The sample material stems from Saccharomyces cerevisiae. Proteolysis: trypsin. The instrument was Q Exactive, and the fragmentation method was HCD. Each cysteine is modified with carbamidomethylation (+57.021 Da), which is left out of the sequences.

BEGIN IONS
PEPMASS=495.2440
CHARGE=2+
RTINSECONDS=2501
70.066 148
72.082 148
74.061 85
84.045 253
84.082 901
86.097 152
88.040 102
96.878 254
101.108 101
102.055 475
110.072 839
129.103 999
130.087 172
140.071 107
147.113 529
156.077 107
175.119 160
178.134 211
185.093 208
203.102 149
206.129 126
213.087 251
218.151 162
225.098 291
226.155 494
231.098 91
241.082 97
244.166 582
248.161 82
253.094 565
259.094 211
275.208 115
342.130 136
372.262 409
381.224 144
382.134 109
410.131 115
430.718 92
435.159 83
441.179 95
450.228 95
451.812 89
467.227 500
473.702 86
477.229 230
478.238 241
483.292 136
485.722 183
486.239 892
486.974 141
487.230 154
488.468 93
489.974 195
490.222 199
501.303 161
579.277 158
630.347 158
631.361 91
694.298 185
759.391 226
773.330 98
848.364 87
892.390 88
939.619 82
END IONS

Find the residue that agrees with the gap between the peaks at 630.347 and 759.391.
It works out to 129.044, which fits glutamate (E) (residue mass 129.043).

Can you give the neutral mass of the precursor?
(m/z − 1.00728) × 2 = 988.473 Da.

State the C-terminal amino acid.
K (lysine).

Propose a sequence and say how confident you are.
ETEEEPKK (0.99)

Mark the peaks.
{"147.113": "y1", "275.208": "y2", "372.262": "y3", "501.303": "y4", "630.347": "y5", "759.391": "y6", "430.718": "y7 2+", "231.098": "b2", "129.103": "y1-H2O", "130.087": "y1-NH3", "483.292": "y4-H2O", "213.087": "b2-H2O", "342.130": "b3-H2O", "102.055": "a1", "203.102": "a2", "486.239": "parent-H2O 2+", "70.066": "imm. P", "74.061": "imm. T", "84.045": "imm. E-H2O", "84.082": "imm. K-NH3", "101.108": "imm. K"}